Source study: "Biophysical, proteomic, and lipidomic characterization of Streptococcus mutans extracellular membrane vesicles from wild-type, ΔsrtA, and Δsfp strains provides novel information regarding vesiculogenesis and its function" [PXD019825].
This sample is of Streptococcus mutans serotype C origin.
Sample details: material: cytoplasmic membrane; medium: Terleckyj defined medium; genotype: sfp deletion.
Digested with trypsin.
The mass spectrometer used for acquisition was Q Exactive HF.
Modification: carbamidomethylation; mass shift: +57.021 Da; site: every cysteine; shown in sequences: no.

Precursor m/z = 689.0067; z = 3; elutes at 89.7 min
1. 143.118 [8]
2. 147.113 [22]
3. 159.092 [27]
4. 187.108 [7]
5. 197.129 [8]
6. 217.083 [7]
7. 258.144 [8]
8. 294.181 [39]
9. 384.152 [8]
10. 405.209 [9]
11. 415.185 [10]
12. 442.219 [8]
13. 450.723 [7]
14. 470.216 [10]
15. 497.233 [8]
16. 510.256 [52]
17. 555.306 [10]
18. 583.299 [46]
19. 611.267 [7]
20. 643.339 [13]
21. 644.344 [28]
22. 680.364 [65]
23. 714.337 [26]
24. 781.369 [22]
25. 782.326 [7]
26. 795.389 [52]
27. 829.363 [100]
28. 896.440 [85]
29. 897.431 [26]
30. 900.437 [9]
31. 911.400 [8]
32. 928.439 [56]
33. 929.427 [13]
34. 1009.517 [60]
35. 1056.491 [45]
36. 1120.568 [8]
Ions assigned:
147.113: y1
217.083: int TD
258.144: int GIS
294.181: y2
405.209: y3-H2O
415.185: b7++
442.219: a4
470.216: b4
510.256: y4
555.306: a5
583.299: b5
680.364: y6
714.337: b6
795.389: y7
829.363: b7
896.440: y8
900.437: a8
911.400: b8-NH3
928.439: b8
1009.517: y9
1056.491: b9
1120.568: y10-NH3
Peptide candidates: {"FANHLMDVQLTDGISEFK": 0.99}
Mods: none
Calculated mass: 2063.9986 Da
Error: -0.2 ppm
Matched intensity: 79%
Backbone bonds with an ion: 12 of 17
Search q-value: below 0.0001
Protein match: Glycosyltransferase family 2 protein (IGS65_007130, A0AAX1K167)
Species: Streptococcus mutans
Precursor neutral mass: 2063.998 Da